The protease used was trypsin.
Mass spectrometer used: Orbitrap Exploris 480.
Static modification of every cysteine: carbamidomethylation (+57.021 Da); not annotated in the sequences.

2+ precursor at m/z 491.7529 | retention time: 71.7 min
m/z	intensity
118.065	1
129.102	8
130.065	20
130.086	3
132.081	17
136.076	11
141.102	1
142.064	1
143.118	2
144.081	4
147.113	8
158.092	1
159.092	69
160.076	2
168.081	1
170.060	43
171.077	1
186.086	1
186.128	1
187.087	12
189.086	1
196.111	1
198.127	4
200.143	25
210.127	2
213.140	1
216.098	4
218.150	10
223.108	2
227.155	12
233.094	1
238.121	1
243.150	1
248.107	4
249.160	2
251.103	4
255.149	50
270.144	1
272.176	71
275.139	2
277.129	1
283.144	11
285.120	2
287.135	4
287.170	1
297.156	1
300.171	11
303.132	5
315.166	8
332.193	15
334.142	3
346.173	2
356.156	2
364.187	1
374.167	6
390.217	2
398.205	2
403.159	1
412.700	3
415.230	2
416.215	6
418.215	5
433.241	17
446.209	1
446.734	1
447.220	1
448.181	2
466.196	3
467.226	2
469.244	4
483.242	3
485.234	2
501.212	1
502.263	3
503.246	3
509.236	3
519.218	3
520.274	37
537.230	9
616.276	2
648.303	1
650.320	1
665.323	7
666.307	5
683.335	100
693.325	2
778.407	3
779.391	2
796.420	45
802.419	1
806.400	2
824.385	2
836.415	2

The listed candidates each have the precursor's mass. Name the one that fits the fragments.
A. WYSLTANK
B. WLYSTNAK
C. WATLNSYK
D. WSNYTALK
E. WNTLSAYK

B

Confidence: 99%
Explained peaks: y1-H2O 129.102 | y1-NH3 130.086 | imm. Y 136.076 | y1 147.113 | int. NA-CO 158.092 | imm. W 159.092 | int. ST-H2O 171.077 | int. NA 186.086 | int. ST 189.086 | int. TN 216.098 | y2 218.150 | int. YS-CO 223.108 | int. YS-H2O 233.094 | int. YS 251.103 | a2 272.176 | int. STN-H2O 285.120 | int. TNA 287.135 | b2 300.171 | int. STN 303.132 | y3-NH3 315.166 | y3 332.193 | int. LYS 364.187 | int. STNA 374.167 | y4-H2O 415.230 | y4-NH3 416.215 | y4 433.241 | int. YSTN 466.196 | precursor-NH3^2 483.242 | y5-H2O 502.263 | y5-NH3 503.246 | y5 520.274 | y6-H2O 665.323 | y6-NH3 666.307 | y6 683.335 | y7-H2O 778.407 | y7-NH3 779.391 | y7 796.420